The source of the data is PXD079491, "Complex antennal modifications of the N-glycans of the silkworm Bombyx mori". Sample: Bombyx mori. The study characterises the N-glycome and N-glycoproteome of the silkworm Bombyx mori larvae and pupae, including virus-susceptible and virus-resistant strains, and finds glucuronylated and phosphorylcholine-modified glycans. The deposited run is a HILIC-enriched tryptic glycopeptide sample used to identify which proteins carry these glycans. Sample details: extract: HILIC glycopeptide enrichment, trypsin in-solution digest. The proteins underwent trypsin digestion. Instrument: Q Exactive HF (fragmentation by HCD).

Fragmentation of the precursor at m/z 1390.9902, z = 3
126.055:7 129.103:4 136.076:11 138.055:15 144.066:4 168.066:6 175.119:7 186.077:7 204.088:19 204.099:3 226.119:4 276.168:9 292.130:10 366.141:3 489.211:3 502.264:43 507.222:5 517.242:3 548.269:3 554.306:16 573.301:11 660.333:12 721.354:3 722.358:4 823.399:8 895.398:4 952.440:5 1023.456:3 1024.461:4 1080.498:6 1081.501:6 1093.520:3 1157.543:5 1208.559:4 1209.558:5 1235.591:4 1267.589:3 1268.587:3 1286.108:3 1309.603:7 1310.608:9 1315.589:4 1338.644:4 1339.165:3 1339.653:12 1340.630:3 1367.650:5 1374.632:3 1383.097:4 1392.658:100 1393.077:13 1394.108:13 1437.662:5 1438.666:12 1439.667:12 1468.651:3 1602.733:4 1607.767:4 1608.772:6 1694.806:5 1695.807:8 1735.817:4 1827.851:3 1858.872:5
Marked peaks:
* 175.119 = y1 +R
* 276.168 = y2 +T
* 502.264 = y4 +PE
* 573.301 = y5 +A
* 660.333 = y6 +S
* 823.399 = y7 +Y
* 952.440 = y8 +E
* 1080.498 = y9 +Q
* 1208.559 = y10 +Q
* 1309.603 = y11 +T
* 1437.662 = y12 +Q
* 1607.767 = y14 +GL
* 1694.806 = y15 +S
* 292.130 = b2 +YQ
* 507.222 = b4 +SQ
* 895.398 = b7 +PQY
* 1023.456 = b8 +Q
* 1438.666 = b12
* 1858.872 = b16
* 489.211 = b4-H2O
* 517.242 = internal QPQY
* 136.076 = imm. Y
* 1024.461 = b8 isotope
* 1081.501 = y9 isotope
* 1209.558 = y10 isotope
* 1310.608 = y11 isotope
* 1439.667 = b12 isotope
* 1608.772 = y14 isotope
* 1695.807 = y15 isotope
Ranked matches:
- YQSQPQYQSTNIYTGVQQAQYSGLQTQQEYSAPETR (firm)
Modified residues: none
Monoisotopic mass: 4169.9203 Da
Mass error: +6.8 ppm
Bond coverage: 19 of 35
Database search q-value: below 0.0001
From protein: Putative cuticle protein (BmorCPR10, C0H6K1)